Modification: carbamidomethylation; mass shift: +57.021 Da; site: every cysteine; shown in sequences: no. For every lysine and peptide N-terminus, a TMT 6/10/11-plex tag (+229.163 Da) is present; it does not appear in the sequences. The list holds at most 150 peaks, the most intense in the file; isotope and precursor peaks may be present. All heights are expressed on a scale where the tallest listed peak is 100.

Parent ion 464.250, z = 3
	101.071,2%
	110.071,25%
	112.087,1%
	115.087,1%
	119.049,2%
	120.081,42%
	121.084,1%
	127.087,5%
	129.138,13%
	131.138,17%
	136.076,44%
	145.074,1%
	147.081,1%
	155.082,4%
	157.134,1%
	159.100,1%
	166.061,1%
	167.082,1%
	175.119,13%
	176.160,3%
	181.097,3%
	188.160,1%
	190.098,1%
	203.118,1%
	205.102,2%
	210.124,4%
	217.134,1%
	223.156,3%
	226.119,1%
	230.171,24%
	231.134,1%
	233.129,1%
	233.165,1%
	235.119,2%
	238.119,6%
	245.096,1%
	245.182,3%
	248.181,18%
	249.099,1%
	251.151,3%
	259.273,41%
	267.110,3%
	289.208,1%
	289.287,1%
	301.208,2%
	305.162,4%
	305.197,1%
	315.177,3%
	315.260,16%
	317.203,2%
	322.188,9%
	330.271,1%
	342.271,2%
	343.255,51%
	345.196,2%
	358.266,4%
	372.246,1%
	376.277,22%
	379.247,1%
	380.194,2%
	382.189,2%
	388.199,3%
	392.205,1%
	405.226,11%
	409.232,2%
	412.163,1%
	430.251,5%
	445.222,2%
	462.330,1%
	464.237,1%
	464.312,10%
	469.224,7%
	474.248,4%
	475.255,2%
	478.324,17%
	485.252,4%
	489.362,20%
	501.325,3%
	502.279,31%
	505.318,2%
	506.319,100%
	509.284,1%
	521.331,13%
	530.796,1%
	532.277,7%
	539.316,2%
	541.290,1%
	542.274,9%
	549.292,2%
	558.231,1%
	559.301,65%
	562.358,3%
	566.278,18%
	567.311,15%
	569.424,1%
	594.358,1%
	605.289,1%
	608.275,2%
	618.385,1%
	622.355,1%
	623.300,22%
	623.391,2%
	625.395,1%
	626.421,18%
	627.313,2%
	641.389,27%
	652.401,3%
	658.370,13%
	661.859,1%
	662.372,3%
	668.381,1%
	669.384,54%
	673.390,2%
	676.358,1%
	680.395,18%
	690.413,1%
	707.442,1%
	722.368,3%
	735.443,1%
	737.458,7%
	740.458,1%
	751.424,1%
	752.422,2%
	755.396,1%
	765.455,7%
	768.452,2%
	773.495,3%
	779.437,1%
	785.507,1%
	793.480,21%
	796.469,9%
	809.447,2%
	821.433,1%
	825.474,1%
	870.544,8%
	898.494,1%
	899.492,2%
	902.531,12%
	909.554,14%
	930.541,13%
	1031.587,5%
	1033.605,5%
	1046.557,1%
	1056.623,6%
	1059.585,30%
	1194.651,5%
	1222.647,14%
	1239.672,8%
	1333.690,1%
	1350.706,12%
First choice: LYYVGPM(+15.99)FR
Confidence: 0.99
Formula: C64[13C]4H100N13[15N]O15S; Bonds covered: 8 of 8; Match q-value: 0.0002; Organism: Bacillus subtilis; Order taken from the database: none
Fragment ions:
m/z 112.087: immonium R-NH3
m/z 120.081: immonium F
m/z 121.084: immonium F M+1
m/z 127.087: internal-GP-CO
m/z 129.138: reporter
m/z 131.138: reporter
m/z 136.076: immonium Y
m/z 155.082: internal-GP
m/z 175.119: y1
m/z 230.171: cleaved tag
m/z 245.096: internal-PM(+15.99)
m/z 305.162: y2-NH3
m/z 315.260: a1
m/z 322.188: y2
m/z 343.255: b1
m/z 405.226: y3-CH4SO
m/z 469.224: y3
m/z 478.324: a2
m/z 502.279: y4-CH4SO
m/z 506.319: b2
m/z 559.301: y5-CH4SO
m/z 566.278: y4
m/z 623.300: y5
m/z 641.389: a3
m/z 658.370: y6-CH4SO
m/z 669.384: b3
m/z 722.368: y6
m/z 740.458: a4
m/z 768.452: b4
m/z 821.433: y7-CH4SO
m/z 825.474: b5

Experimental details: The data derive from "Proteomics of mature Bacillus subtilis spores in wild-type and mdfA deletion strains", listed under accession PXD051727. Species of origin: Bacillus subtilis PY79. The protease here was trypsin. Mass spectrometer: Orbitrap Fusion.